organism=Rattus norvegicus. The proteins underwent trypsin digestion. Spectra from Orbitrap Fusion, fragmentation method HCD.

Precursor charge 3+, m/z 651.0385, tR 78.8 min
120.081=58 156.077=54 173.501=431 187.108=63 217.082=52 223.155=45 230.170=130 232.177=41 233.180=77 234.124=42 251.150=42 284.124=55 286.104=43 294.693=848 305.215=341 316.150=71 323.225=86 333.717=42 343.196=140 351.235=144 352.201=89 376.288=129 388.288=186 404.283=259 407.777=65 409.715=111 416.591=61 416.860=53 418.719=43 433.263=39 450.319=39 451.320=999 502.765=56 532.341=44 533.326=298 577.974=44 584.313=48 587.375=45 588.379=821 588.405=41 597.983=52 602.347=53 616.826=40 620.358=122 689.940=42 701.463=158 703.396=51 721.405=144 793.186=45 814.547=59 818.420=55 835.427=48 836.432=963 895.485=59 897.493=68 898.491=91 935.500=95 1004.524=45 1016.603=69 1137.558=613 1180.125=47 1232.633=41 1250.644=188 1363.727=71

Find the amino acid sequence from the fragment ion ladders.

With m/z 651.0385 and charge 3+, the precursor has a neutral mass of 1950.094 Da.

y ladder from the C-terminus, baseline water + proton = 19.018:
y1 451.320: +432.302 = K(+304.21)
y2 588.379: +137.059 = H
y3 701.463: +113.084 = L/I
y4 814.547: +113.084 = L/I
y6 1016.603: +202.056 = perhaps D + S (order unknown)
How far from the last y ion to MH+? 934.50 = residues left unassigned

Take a proton (1.007) as the start and read the b series from the N-terminus:
b1 404.283: +403.276 = V with the terminal +304.21
b2 533.326: +129.043 = E
b3 620.358: +87.032 = S
b4 721.405: +101.047 = T
b5 836.432: +115.027 = D
b6 935.500: +99.068 = V
b8 1137.558: +202.058 = perhaps A + M, or D + S (order unknown)
b9 1250.644: +113.086 = L/I
b10 1363.727: +113.083 = L/I
Going from the last b ion to the whole peptide (MH+ minus water): 569.36 = perhaps H + K(+304.21) (order unknown)

These steps get as far as (tmtpro)-VESTDV{202.058}LLHK(tmtpro), leaving the gaps open. Read L as L or I.

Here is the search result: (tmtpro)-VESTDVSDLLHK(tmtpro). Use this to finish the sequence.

Gap 202.058 -> SD (202.059)
Calculated mass 1950.092 Da; observed 1950.094 Da.

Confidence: very strong
Fragment ions: 451.32: y1, 588.38: y2, 294.69: y2++, 701.46: y3, 351.24: y3++, 814.55: y4, 407.78: y4++, 1016.60: y6, 404.28: b1, 533.33: b2, 620.36: b3, 721.41: b4, 836.43: b5, 935.50: b6, 1137.56: b8, 1250.64: b9, 1363.73: b10, 602.35: b3-H2O, 703.40: b4-H2O, 818.42: b5-H2O, 1004.52: b7-H2O, 1232.63: b9-H2O, 376.29: a1, 187.11: int VS, 217.08: int ES, 223.16: int LH-CO, 251.15: int LH, 316.15: int TDV, 305.22: intact tag